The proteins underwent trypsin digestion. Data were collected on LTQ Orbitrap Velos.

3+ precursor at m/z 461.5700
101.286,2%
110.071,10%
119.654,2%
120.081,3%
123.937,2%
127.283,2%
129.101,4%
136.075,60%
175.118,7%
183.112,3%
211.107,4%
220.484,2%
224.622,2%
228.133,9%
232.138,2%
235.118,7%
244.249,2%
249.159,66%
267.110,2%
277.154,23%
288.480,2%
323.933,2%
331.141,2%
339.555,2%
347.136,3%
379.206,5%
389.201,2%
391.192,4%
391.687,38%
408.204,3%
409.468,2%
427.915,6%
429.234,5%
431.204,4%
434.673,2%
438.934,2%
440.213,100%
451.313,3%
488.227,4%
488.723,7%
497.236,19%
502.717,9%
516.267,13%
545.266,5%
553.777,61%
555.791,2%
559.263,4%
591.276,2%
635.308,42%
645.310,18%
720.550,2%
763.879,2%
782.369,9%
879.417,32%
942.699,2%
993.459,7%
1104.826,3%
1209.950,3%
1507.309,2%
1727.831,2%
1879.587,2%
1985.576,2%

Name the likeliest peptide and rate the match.
LYLNPHEHFGR (firm, 99%)

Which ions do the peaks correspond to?
440.21 = y7^2, 249.16 = a2, 553.78 = y9^2, 136.08 = imm Y, 635.31 = y10^2, 391.69 = y6^2, 879.42 = y7, 277.15 = b2, 497.24 = y8^2, 645.31 = y5, 516.27 = y4, 110.07 = imm H, 782.37 = y6, 228.13 = internal LN, 235.12 = internal PH, 488.72 = y8-NH3^2, 993.46 = y8, 175.12 = y1, 545.27 = y9-NH3^2, 379.21 = y3, 431.20 = y7-H2O^2, 488.23 = y8-H2O^2, 120.08 = imm F, 267.11 = internal HE, 232.14 = y2

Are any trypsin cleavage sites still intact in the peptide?
The peptide contains none.

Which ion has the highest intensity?
The signal at m/z 440.213 corresponds to y7^2, namely the last 7 residues (PHEHFGR), charge 2+.

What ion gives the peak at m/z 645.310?
m/z 645.310 is labelled y5, which refers to the last 5 residues (EHFGR), charge 1+.

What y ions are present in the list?
y1, y2, y3, y4, y5, y6, y7, y8, y9 and y10.